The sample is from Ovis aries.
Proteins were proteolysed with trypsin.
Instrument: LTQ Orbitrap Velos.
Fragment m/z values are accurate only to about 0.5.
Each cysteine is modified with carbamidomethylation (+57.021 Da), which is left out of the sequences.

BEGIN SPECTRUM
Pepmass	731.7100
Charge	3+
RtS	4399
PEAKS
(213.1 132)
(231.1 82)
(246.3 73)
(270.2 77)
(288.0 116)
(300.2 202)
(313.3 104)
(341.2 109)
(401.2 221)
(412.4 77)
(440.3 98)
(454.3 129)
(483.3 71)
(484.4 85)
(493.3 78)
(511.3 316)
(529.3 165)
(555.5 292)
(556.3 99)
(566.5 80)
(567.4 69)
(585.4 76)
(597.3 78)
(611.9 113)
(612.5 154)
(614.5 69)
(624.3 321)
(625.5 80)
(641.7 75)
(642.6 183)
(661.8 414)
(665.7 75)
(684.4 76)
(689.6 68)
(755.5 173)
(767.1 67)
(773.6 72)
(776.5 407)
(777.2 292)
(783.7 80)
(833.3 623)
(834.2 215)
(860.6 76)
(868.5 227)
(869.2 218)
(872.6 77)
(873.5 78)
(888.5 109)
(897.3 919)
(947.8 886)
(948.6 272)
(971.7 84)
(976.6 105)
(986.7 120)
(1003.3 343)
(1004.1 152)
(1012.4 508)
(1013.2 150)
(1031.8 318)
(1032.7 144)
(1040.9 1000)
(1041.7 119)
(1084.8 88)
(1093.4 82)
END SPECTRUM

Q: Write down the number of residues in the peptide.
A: It contains 20 residues.

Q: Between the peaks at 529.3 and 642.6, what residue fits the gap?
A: Here the gap is 113.3, a match for leucine or isoleucine (L/I) with its residue mass of 113.1.

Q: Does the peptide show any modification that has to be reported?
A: No modification to report.

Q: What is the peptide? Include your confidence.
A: IGETGALMVVIGECTYRPAR 99%

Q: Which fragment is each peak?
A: 246.3 y2; 300.2 b3; 401.2 b4; 440.3 b5-H2O; 511.3 b6-H2O; 529.3 b6; 555.5 y9²⁺; 611.9 y10²⁺; 614.5 a7; 624.3 b7-H2O; 625.5 b7-H2O isotope; 642.6 b7; 661.8 y11²⁺; 755.5 b8-H2O; 773.6 b8; 776.5 y13²⁺; 833.3 y14²⁺; 868.5 y15²⁺; 872.6 b9; 897.3 y16²⁺; 947.8 y17²⁺; 971.7 b10; 1012.4 y18²⁺; 1040.9 y19²⁺; 1084.8 b11

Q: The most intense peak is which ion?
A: The ion y19²⁺ gives the peak at m/z 1040.9; it corresponds to the last 19 residues (GETGALMVVIGECTYRPAR), charge 2+.

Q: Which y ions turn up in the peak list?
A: y2, y9, y10, y11, y13, y14, y15, y16, y17, y18 and y19.

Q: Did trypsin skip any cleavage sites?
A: No missed sites.

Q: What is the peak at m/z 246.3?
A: Assignment for m/z 246.3: y2, i.e. the last 2 residues (AR), charge 1+.